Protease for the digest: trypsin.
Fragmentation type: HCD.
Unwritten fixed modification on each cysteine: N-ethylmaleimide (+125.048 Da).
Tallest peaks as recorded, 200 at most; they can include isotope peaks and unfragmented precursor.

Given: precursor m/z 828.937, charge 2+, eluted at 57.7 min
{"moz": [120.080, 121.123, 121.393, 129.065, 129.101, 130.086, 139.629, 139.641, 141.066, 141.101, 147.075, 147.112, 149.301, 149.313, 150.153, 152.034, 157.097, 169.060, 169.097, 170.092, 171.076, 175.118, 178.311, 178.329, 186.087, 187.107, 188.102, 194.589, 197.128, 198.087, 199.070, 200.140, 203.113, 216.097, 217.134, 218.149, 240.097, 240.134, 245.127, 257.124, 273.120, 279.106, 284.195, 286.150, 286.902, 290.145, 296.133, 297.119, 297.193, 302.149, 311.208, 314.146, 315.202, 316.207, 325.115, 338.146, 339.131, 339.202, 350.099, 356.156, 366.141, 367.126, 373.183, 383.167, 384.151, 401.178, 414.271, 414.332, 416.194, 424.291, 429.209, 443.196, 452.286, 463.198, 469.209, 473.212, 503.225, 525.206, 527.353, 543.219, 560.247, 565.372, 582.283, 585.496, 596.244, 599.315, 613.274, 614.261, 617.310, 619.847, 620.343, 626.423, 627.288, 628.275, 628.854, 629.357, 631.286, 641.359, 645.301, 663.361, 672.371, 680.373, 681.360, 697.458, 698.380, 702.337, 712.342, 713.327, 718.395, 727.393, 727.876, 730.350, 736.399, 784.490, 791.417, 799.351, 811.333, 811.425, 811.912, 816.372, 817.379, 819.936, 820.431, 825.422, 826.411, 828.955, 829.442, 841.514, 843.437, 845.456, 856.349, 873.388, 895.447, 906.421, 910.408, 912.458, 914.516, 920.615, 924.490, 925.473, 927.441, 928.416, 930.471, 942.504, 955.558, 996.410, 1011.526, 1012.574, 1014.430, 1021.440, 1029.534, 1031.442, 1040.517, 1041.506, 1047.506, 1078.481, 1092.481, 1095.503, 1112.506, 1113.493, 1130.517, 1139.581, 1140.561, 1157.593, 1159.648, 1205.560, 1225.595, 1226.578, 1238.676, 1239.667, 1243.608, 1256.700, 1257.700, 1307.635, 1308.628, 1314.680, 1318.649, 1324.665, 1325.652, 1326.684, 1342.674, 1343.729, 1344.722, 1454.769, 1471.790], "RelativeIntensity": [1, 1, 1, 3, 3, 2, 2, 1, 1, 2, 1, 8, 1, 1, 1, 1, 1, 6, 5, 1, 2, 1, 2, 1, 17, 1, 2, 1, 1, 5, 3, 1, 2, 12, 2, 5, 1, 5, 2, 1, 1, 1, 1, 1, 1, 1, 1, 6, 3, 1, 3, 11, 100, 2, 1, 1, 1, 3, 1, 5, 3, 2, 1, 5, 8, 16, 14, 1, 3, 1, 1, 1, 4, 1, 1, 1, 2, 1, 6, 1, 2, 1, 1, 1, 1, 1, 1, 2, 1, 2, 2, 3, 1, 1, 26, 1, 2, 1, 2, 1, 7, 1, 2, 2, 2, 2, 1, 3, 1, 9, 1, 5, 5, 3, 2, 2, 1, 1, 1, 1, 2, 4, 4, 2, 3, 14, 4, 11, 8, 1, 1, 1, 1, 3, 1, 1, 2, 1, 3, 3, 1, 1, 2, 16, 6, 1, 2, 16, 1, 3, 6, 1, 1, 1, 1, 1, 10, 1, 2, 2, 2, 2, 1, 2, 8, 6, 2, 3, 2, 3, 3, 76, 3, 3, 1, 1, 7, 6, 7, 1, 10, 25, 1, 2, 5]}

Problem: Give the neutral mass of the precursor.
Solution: A neutral mass of 1655.859 Da follows from (m/z − 1.00728) × 2.

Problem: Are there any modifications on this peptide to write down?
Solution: Negative.

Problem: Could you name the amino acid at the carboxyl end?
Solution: K, lysine.

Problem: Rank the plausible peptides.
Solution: GQQSPFGNGSAVLVPAK
How sure: almost certain

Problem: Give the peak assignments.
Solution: imm F at 120.080, y1-H2O at 129.101, y1-NH3 at 130.086, PA-CO internal at 141.101, y1 at 147.112, b2-NH3 at 169.060, PA internal at 169.097, b2 at 186.087, QS-CO internal at 188.102, VP internal at 197.128, QS-H2O internal at 198.087, y2-H2O at 200.140, QS internal at 216.097, PF-CO internal at 217.134, y2 at 218.149, PF internal at 245.127, QQ internal at 257.124, AVL internal at 284.195, a3 at 286.150, b3-H2O at 296.133, b3-NH3 at 297.119, y3-H2O at 297.193, PFG internal at 302.149, b3 at 314.146, y3 at 315.202, y3 M+1 at 316.207, a4 at 373.183, b4-H2O at 383.167, b4-NH3 at 384.151, b4 at 401.178, y4 at 414.271, PFGN internal at 416.194, PFGNG internal at 473.212, y5 at 527.353, PFGNGS internal at 560.247, y13-H2O 2+ at 619.847, y13-NH3 2+ at 620.343, y6 at 626.423, b6-H2O at 627.288, b6-NH3 at 628.275, y13 2+ at 628.854, y13 2+ M+1 at 629.357, b6 at 645.301, y14-H2O 2+ at 663.361, y14 2+ at 672.371, y7 at 697.458, y15-H2O 2+ at 727.393, y15 2+ at 736.399, y8 at 784.490, y16-H2O 2+ at 791.417, b8 at 816.372, b8 M+1 at 817.379, parent-H2O 2+ at 819.936, parent-H2O 2+ M+1 at 820.431, y9 at 841.514, b9-NH3 at 856.349, b9 at 873.388, y10 at 955.558, y11 at 1012.574, b11-NH3 at 1014.430, b11 at 1031.442, b12-H2O at 1112.506, b12-NH3 at 1113.493, b12 at 1130.517, y12 at 1159.648, b13-H2O at 1225.595, b13-NH3 at 1226.578, y13-H2O at 1238.676, y13-NH3 at 1239.667, b13 at 1243.608, y13 at 1256.700, y13 M+1 at 1257.700, a14 at 1314.680, b14-H2O at 1324.665, b14-NH3 at 1325.652, b14 at 1342.674, y14 at 1343.729, y14 M+1 at 1344.722, y15-NH3 at 1454.769, y15 at 1471.790

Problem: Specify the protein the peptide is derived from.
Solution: BY PROTMAP: gi|472585139|gb|EMS22705.1| Rgp1 family protein [Rhodosporidium toruloides NP11] gi|647400096|emb|CDR45202.1| RHTO0S10e06722g1_1 [Rhodosporidium toruloides] (FGENESH: predicted gene_6.125, A0A0K3CFK7, Rhodotorula toruloides), residues 1063 to 1079; it is shared, with other genes numbering 3.

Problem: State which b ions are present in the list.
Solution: b2, b3, b4, b6, b8, b9, b11, b12, b13 and b14.

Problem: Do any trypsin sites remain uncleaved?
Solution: None present.

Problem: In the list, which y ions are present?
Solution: y1, y2, y3, y4, y5, y6, y7, y8, y9, y10, y11, y12, y13, y14 and y15.